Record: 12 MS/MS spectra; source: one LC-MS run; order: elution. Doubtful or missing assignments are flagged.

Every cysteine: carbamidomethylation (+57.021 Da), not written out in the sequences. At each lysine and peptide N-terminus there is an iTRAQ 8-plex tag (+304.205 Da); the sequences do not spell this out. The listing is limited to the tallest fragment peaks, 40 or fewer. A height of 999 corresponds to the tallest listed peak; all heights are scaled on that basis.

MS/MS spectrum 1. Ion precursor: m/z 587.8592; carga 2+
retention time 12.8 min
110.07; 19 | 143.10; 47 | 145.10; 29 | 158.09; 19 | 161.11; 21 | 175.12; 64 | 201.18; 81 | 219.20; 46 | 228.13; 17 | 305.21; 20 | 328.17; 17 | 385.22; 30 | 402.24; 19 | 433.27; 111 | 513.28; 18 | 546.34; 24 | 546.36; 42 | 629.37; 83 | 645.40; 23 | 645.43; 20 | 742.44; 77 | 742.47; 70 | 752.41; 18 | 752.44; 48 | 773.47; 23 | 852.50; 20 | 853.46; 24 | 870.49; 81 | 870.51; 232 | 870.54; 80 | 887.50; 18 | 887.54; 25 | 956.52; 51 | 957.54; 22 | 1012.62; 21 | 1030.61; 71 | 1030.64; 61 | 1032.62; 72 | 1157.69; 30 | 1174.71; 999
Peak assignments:
mz,ion
175.12,y1 +R
402.24,y3 +NL
629.37,y5 +VQ
742.47,y6 +I
433.27,b1 +Q
546.36,b2 +I
645.43,b3 +V
773.47,b4 +Q
887.54,b5 +N
158.09,y1-NH3
385.22,y3-NH3
513.28,y4-NH3
870.51,b5-NH3
305.21,intact tag
Likeliest peptide: QIVQNLR
Probability correct: 0.99

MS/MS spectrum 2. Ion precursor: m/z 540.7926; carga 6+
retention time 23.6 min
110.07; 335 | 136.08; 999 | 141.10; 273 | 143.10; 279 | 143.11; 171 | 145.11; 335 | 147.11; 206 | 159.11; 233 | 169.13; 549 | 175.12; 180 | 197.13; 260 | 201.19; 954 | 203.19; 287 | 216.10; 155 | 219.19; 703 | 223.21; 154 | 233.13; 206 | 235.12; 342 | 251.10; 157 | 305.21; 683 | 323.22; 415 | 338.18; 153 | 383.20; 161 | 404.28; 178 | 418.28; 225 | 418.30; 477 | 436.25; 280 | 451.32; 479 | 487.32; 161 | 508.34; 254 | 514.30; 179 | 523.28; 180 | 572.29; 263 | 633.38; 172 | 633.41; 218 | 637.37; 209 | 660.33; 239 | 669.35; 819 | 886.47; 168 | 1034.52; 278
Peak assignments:
mz,ion
175.12,y1 +R
338.18,y2 +Y
572.29,y4 +PH
669.35,y5 +P
418.30,b1 +L
633.38,b3 +SQ
1034.52,b7
487.32,b2-H2O
110.07,imm(H)
136.08,imm(Y)
305.21,intact tag
Likeliest peptide: LSQSQADYISVPVEGPYKPPHYR
Probability correct: 0.90

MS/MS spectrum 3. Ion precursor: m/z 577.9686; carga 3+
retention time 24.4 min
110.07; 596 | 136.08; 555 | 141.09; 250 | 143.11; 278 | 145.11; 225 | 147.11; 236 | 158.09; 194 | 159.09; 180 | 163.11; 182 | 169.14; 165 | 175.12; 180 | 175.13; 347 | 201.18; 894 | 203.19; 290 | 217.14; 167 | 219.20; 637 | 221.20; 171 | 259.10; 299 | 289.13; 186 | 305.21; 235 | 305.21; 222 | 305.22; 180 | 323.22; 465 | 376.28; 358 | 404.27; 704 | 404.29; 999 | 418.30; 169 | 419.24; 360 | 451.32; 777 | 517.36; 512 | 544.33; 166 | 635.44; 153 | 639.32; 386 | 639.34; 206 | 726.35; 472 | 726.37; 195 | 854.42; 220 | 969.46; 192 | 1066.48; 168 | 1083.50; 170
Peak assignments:
mz,ion
175.12,y1 +R
639.34,y6
726.37,y7 +S
158.09,y1-NH3
110.07,imm(H)
305.21,intact tag
Likeliest peptide: GASGRCISHGGGRR
Probability correct: 0.60

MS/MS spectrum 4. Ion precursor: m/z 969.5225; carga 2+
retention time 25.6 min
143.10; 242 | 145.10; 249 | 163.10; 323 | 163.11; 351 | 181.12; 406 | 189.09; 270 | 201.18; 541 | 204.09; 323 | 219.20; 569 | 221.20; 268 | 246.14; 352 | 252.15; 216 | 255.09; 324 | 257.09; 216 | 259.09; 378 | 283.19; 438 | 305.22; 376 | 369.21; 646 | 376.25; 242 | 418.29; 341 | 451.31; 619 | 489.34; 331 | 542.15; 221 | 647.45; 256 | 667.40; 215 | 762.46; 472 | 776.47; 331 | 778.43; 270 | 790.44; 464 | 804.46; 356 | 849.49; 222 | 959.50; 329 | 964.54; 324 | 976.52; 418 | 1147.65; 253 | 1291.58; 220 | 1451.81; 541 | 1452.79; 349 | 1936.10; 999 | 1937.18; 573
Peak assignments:
mz,ion
451.31,y1 +K
647.45,y3 +PV
418.29,b1 +L
489.34,b2 +A
790.44,b4 +WD
Likeliest peptide: LAWDQMQNPVK
Probability correct: 0.65
Alternative assignments: AVSQARARSLCSATR (0.05)

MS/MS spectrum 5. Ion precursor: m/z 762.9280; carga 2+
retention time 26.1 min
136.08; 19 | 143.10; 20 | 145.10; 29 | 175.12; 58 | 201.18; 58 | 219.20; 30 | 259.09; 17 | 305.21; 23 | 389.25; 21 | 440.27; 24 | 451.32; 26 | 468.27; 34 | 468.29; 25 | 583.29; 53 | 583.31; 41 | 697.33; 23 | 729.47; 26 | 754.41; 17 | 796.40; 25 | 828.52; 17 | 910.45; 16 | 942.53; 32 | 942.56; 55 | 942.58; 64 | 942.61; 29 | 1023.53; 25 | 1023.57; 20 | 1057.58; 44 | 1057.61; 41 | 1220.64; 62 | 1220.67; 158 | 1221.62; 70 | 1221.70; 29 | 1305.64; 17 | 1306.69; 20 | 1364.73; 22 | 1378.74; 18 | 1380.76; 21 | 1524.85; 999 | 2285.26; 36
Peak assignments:
mz,ion
175.12,y1 +R
389.25,y3 +TI
729.47,y6 +NLI
828.52,y7 +V
942.58,y8 +N
1057.61,y9 +D
468.29,b1 +Y
583.31,b2 +D
796.40,b4 +NV
910.45,b5 +N
1023.53,b6 +L
1220.64,b8-NH3
440.27,a1
754.41,parent-NH3++
136.08,imm(Y)
Likeliest peptide: YDNVNLITIR
Probability correct: 0.99

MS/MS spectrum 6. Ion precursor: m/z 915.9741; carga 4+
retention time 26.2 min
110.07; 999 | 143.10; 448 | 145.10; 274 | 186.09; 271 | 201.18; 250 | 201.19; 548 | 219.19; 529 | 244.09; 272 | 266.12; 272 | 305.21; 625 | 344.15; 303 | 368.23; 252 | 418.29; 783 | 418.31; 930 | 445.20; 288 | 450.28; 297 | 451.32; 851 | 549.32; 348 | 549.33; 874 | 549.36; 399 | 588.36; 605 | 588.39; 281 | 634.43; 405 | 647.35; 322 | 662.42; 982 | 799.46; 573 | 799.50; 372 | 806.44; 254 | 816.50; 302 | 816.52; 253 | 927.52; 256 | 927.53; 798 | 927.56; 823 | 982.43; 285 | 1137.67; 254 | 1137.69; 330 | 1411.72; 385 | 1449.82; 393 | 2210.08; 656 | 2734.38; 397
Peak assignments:
mz,ion
451.32,y1 +K
1411.72,y9
2734.38,y23
418.29,b1 +I
549.33,b2 +M
662.42,b3 +I
927.53,b5 +HQ
1137.67,b7 +PL
634.43,a3
344.15,internal-DID
305.21,intact tag
Likeliest peptide: IMIHQPLGGAQGGQTDIDIQANEMLHHK
Probability correct: 0.90

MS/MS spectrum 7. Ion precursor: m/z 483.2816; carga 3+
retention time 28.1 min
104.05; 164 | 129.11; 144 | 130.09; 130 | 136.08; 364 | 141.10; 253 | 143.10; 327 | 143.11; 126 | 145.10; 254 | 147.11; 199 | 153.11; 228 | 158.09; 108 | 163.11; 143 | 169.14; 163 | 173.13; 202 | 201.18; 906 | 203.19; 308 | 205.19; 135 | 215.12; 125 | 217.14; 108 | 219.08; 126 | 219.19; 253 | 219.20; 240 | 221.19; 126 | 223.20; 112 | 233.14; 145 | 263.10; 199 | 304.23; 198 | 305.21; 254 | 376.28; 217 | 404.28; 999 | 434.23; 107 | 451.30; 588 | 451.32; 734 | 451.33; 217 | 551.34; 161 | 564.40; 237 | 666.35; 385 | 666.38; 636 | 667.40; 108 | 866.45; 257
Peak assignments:
mz,ion
451.32,y1 +K
564.40,y2 +I
404.28,b1 +V
551.34,b2 +F
666.38,b3 +D
866.45,b5-H2O
376.28,a1
104.05,imm(M)
305.21,intact tag
Likeliest peptide: VFDMSIK
Probability correct: 0.95

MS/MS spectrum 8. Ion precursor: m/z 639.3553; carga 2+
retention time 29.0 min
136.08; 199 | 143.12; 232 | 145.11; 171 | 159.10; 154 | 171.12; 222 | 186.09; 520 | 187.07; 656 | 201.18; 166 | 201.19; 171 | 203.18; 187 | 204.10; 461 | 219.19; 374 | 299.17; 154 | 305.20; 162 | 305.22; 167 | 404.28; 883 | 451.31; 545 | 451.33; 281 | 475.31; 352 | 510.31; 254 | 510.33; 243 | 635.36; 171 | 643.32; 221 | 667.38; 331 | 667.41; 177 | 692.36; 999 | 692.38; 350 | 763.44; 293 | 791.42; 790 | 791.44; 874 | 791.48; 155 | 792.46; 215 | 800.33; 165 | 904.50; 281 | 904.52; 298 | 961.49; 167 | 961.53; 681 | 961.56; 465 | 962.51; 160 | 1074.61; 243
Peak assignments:
mz,ion
204.10,y2 +QG
404.28,b1 +V
475.31,b2 +A
635.36,b3 +C
692.38,b4 +G
791.44,b5 +V
904.52,b6 +I
961.53,b7 +G
1074.61,b8 +L
186.09,y2-H2O
187.07,y2-NH3
299.17,y3-H2O
Likeliest peptide: VACGVIGLQG
Probability correct: 0.99

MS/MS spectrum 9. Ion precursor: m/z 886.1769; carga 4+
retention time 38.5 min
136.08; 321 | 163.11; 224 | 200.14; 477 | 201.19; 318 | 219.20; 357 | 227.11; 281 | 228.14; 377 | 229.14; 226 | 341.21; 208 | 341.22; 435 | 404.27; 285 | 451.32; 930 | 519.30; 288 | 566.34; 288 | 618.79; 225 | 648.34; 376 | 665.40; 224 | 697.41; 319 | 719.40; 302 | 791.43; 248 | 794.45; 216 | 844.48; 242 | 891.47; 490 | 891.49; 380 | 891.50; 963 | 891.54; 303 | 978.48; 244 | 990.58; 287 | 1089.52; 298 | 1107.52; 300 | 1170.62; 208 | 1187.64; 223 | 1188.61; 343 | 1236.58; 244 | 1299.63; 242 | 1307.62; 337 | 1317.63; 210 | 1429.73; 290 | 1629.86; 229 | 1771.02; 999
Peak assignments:
mz,ion
451.32,y1 +K
566.34,y2 +D
665.40,y3 +V
794.45,y4 +E
891.50,y5 +P
990.58,y6 +V
519.30,b2 +VD
648.34,b3 +E
719.40,b4 +A
891.47,b6 +AT
978.48,b7 +S
1107.52,b8 +E
1236.58,b9 +E
1307.62,b10 +A
1317.63,y22-NH3++
1089.52,b8-H2O
Likeliest peptide: VDEAATSEEALNADASQDAEMVVPEVDK
Probability correct: 0.90

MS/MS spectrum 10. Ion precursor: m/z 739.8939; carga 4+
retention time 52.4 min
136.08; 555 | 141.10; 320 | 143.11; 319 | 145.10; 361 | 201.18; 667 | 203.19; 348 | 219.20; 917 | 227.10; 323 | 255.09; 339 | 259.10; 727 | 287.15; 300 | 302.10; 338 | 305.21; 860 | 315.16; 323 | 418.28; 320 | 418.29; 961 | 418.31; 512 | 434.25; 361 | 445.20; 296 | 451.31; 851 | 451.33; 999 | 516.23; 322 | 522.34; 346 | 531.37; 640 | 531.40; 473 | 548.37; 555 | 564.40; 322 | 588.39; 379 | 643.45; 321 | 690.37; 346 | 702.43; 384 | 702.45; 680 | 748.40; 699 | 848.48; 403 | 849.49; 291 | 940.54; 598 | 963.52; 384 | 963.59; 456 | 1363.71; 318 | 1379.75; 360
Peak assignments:
mz,ion
1379.75,y9
690.37,y9++
418.29,b1 +L
531.37,b2 +I
588.39,b3 +G
702.45,b4 +N
849.49,b5 +F
1363.71,b10
Likeliest peptide: LIGNFNVADDITPIKIDNFDN
Probability correct: 0.90

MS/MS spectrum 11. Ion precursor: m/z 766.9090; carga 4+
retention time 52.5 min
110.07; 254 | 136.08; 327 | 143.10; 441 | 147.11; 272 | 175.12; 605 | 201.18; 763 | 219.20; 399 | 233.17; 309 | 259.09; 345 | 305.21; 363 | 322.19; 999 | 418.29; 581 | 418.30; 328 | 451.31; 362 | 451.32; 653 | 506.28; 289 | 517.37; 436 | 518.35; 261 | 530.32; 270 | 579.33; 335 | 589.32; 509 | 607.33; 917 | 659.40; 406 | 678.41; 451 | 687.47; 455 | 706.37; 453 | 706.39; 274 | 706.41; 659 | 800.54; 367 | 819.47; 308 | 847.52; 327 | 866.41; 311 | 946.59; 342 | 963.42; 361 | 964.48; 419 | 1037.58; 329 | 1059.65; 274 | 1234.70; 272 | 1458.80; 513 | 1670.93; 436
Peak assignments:
mz,ion
175.12,y1 +R
530.32,y4 +LLE
1458.80,y9
1670.93,y11 +PD
506.28,b3 +GGS
607.33,b4 +T
706.41,b5 +V
819.47,b6 +I
1037.58,b8 +AF
589.32,b4-H2O
579.33,a4
678.41,a5
136.08,imm(Y)
305.21,intact tag
Likeliest peptide: GGSTVIAFIEDPDGYKFELLER
Probability correct: 0.90

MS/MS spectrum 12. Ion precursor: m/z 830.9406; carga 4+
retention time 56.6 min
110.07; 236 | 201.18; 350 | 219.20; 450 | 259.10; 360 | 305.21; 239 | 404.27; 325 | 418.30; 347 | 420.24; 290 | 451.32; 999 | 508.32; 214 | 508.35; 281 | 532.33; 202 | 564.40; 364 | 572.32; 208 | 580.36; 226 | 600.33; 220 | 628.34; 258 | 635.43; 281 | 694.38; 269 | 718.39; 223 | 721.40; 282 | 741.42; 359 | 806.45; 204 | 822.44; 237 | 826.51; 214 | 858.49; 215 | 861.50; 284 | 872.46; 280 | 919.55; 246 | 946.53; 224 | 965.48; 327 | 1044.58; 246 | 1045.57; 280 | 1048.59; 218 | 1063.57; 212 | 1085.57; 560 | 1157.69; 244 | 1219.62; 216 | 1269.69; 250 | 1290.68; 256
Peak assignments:
mz,ion
451.32,y1 +K
564.40,y2 +L
635.43,y3 +A
1063.57,y16++
404.27,b1 +V
919.55,b6
1048.59,b7 +E
110.07,imm(H)
305.21,intact tag
Likeliest peptide: VTGMLLEM[Oxidation]DQTEVLHLLESPEALK
Probability correct: 0.90

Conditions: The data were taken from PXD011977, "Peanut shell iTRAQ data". This one is from Arachis hypogaea. Experimental condition: run type: fraction series; material: shell; extract: high-pH reversed-phase peptide fraction; itraq channels: mixed treatment conditions. Protease: trypsin. Data were collected on TripleTOF 5600.